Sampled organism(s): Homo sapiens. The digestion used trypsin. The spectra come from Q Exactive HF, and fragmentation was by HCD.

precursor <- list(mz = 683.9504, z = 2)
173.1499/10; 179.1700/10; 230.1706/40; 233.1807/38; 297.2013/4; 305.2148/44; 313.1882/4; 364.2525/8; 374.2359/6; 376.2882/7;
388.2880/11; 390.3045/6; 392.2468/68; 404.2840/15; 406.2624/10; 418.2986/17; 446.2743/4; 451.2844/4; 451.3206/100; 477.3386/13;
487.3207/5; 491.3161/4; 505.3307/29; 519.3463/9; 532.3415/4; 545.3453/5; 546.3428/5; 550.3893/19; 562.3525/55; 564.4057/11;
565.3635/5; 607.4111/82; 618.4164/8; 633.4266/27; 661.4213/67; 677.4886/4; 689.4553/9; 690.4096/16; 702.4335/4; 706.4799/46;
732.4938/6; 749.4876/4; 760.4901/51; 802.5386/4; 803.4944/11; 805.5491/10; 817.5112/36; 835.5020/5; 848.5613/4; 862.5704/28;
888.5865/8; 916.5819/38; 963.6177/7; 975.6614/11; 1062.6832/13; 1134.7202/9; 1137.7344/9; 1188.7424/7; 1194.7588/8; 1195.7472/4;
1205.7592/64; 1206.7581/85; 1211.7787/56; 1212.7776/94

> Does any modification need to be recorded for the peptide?
Yes, it bears a TMTpro tag on the N-terminus and a TMTpro tag on K8.

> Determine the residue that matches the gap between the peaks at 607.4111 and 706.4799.
The residue matching the gap of 99.0688 is valine (V), residue mass 99.0684.

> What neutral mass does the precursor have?
1365.886 Da, where the mass equals 2 times (m/z − 1.00728).

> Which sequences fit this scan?
1. (+304.21)-SIGVVGVK(+304.21), high

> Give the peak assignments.
intact tag: 305.2148
internal GVVG: 313.1882
a1: 364.2525
b1: 392.2468
y1: 451.3206
a2: 477.3386
b2-H2O: 487.3207
b2: 505.3307
y2: 550.3893
b3: 562.3525
y3: 607.4111
a4: 633.4266
b4: 661.4213
y4-NH3: 689.4553
y4: 706.4799
a5: 732.4938
b5: 760.4901
y5: 805.5491
b6: 817.5112
y6: 862.5704
a7: 888.5865
b7: 916.5819
y7: 975.6614

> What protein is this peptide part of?
DNA mismatch repair protein Msh2 (MSH2, P43246), residues 144 to 151.